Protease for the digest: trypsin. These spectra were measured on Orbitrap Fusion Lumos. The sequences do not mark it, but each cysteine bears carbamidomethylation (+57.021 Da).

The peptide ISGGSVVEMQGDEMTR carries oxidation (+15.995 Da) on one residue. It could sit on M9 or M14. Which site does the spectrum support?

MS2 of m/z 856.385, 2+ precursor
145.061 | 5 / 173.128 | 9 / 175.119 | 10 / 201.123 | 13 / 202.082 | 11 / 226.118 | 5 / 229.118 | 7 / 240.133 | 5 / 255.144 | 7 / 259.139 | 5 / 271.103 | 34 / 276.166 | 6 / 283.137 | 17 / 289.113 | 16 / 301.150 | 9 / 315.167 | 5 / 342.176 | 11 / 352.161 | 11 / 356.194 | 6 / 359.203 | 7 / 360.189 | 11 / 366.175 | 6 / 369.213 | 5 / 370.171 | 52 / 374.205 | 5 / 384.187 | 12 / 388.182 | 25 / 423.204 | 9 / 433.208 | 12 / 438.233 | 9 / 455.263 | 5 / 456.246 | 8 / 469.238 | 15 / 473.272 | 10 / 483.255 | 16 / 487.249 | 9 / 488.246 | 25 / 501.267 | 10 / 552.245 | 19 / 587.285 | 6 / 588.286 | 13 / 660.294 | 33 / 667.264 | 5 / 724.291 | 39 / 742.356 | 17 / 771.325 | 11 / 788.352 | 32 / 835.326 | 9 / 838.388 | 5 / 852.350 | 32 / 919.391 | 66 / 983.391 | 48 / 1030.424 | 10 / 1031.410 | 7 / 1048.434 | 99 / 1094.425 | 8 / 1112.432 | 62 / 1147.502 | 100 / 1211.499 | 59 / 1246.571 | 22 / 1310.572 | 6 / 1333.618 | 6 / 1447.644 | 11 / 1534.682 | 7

ion(s): y4 at 552.245, y6 at 724.291 and y7 at 852.350 | fits: M14 | does not fit: M9. It sits on M14: ISGGSVVEMQGDEM(+15.99)TR.

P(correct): 99%
Peak annotations: a2 173.128, y1 175.119, b2 201.123, SGG internal 202.082, b3-H2O 240.133, y2-NH3 259.139, y2 276.166, SGGS internal 289.113, GGSV internal 301.150, b4 315.167, y3-CH4SO 359.203, b5-H2O 384.187, y3 423.204, a6 473.272, b6-H2O 483.255, y4-CH4SO 488.246, b6 501.267, y4 552.245, y6-CH4SO 660.294, y5 667.264, y6 724.291, y7-CH4SO 788.352, y7-NH3 835.326, y7 852.350, y8-CH4SO 919.391, y8 983.391, y9-CH4SO 1048.434, y9-H2O 1094.425, y9 1112.432, y10-CH4SO 1147.502, y10 1211.499, y11-CH4SO 1246.571, y11 1310.572, y14-CH4SO 1447.644, y15-CH4SO 1534.682